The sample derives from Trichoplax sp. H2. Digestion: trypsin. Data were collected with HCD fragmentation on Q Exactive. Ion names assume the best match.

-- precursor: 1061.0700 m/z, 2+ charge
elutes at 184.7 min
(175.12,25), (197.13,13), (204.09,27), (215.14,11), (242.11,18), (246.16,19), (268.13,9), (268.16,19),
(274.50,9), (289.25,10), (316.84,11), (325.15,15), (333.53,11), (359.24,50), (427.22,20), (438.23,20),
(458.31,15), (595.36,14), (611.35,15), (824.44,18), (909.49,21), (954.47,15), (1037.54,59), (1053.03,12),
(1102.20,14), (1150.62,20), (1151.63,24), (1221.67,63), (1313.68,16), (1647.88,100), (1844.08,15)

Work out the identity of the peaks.
175.12 = y1 +R | 246.16 = y2 +A | 359.24 = y3 +L | 458.31 = y4 +V | 595.36 = y5 +H | 909.49 = y8 +ENA | 1037.54 = y9 +Q | 1150.62 = y10 +I | 1221.67 = y11 +A | 611.35 = y11++ | 1647.88 = y15 | 824.44 = y15++ | 215.14 = b2 +IT | 197.13 = b2-H2O | 268.16 = b3-H2O | 427.22 = int(PSEL) | 1151.63 = y10 13C

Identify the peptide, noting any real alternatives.
ITASTPSELAIQENAHVLAR (firm, 99%)

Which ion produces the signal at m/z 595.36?
Ion y5 is the peak at m/z 595.36: the last 5 residues (HVLAR), charge 1+.

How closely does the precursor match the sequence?
Since the calculated m/z is 1061.0686, the error works out to +1.4 ppm.

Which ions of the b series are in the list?
b2.